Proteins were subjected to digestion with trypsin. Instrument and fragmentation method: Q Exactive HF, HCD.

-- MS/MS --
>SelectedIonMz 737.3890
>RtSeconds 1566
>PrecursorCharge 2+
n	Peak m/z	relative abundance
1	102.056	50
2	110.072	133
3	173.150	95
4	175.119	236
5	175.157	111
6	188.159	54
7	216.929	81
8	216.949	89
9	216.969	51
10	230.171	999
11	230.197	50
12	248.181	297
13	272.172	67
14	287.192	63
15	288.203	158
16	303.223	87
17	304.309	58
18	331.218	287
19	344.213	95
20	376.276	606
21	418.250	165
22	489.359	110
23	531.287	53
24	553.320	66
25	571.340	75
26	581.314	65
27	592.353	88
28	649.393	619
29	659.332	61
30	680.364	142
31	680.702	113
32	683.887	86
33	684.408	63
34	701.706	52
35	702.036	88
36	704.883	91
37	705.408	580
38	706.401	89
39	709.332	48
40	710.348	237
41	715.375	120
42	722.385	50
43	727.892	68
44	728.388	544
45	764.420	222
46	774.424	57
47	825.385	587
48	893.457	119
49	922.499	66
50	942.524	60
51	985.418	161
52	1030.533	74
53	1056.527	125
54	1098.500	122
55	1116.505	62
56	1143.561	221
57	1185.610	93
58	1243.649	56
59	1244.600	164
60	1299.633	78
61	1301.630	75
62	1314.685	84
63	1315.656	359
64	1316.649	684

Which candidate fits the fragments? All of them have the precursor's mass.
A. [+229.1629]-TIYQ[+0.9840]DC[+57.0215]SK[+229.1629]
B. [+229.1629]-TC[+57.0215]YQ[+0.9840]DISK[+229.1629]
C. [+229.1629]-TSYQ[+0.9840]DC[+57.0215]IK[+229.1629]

[+229.1629]-TSYQ[+0.9840]DC[+57.0215]IK[+229.1629], candidate C. Matched fragment ions of the b and y series: 4 for A, 4 for B and 13 for C.

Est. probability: 0.99
Peak labels: 230.171 -> cleaved tag; 303.223 -> a1; 331.218 -> b1; 376.276 -> y1; 418.250 -> b2; 489.359 -> y2; 553.320 -> a3; 581.314 -> b3; 649.393 -> y3; 728.388 -> precursor-H2O++; 764.420 -> y4; 825.385 -> b5; 893.457 -> y5; 985.418 -> b6; 1056.527 -> y6; 1098.500 -> b7; 1143.561 -> y7